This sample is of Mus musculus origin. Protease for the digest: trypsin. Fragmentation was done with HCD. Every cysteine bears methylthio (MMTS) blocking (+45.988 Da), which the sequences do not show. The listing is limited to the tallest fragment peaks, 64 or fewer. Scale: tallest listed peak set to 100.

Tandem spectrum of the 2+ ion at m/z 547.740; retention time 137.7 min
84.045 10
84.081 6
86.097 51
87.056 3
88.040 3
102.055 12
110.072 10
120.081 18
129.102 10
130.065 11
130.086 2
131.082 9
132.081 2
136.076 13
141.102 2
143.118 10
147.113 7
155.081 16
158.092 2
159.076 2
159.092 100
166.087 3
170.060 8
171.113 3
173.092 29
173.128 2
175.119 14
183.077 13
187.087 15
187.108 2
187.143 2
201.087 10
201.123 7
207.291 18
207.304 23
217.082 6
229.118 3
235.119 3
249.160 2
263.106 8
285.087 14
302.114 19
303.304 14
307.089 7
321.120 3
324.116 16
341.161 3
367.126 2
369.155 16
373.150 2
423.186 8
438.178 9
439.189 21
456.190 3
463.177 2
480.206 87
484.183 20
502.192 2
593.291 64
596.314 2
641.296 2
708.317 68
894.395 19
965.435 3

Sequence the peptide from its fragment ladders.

Neutral precursor mass: 1093.465 Da, from m/z 547.740 at charge 2+.

y ladder as read from the C-terminus, with water plus a proton (19.018) as the base:
y1 175.119: +156.101 = R
y2 324.116: +148.997 = C(+45.99)
y3 423.186: +99.070 = V
y4 480.206: +57.020 = G
y5 593.291: +113.085 = L/I
y6 708.317: +115.026 = D
y7 894.395: +186.078 = W
y8 965.435: +71.040 = A
Intact peptide (MH+) less the final y ion: 129.04 = E

With a proton (1.007) as the starting point, the b ladder from the N-terminus reads:
b2 201.087: +200.080 = a gap (could be A + E, in either order)
b4 502.192: +301.105 = a gap (could be D + W, in either order)

The peptide comes out as EAWDLGVCR, calculated mass 1093.468 Da. Telling L from I takes more than these masses.

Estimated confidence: near certain, 99%
Marked peaks: imm. W = 159.09, y4 = 480.21, y6 = 708.32, y5 = 593.29, imm. L/I = 86.10, a2 = 173.09, y7-NH3++ = 439.19, b4-H2O = 484.18, y7 = 894.40, int WD = 302.11, b3-H2O = 369.16, y2 = 324.12, y1 = 175.12, b2-H2O = 183.08, a1 = 102.06, int LG-CO = 143.12, imm. E-H2O = 84.05, b2 = 201.09, y3 = 423.19, int DL-CO = 201.12, y2-NH3 = 307.09, int LG = 171.11, y8 = 965.44, int DL = 229.12, imm. D = 88.04, int AWD = 373.15, b4 = 502.19, y4-NH3 = 463.18, y1-NH3 = 158.09